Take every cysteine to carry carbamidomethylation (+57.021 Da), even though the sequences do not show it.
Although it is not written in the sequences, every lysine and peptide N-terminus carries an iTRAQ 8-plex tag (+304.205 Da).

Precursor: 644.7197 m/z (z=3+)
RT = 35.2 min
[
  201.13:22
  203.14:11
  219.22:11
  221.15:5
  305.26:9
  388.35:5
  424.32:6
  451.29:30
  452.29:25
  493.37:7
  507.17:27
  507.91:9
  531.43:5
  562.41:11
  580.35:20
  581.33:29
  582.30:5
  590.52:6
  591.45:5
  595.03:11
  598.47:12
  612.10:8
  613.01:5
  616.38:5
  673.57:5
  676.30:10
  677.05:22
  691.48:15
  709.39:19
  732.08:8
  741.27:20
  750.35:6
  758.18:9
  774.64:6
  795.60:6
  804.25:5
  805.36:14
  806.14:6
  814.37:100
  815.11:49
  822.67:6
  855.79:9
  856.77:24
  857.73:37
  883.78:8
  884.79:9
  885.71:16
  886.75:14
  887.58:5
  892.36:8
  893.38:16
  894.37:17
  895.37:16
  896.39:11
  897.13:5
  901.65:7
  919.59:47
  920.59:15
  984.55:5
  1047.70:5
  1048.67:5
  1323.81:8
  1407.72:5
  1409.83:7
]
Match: FEKPLEEK
Probability: 0.99
Molecular formula: C68[13C]21H146N19[15N]3O24
Calculated mass: 1931.1496 Da
Error: -6.4 ppm
Bond coverage: 6 of 7
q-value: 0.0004
Protein match: SERPINE1 mRNA-binding protein 1 (Serbp1, Q6AXS5)
Measured neutral mass: 1931.137 Da
Residues whose order the peaks leave open: F1-E2
Peak assignments: 424.32 a1, 451.29 y1, 507.17 b3^2+, 562.41 y2-18, 580.35 y2, 581.33 b2, 582.30 b2 isotope, 676.30 y6^2+, 677.05 b6^2+, 691.48 y3-18, 709.39 y3, 732.08 y7-18^2+, 741.27 y7^2+ or b7^2+, 822.67 y4, 919.59 y5, 920.59 y5 isotope

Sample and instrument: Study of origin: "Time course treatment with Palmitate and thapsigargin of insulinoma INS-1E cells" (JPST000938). Taxon: Rattus rattus. Recorded for this sample: material: INS-1E insulinoma cells; strain: INS-1E. Digestion of the proteins employed trypsin. Spectra from LTQ Orbitrap Velos, fragmentation method CID. Expect fragment mass errors of up to 0.5 m/z.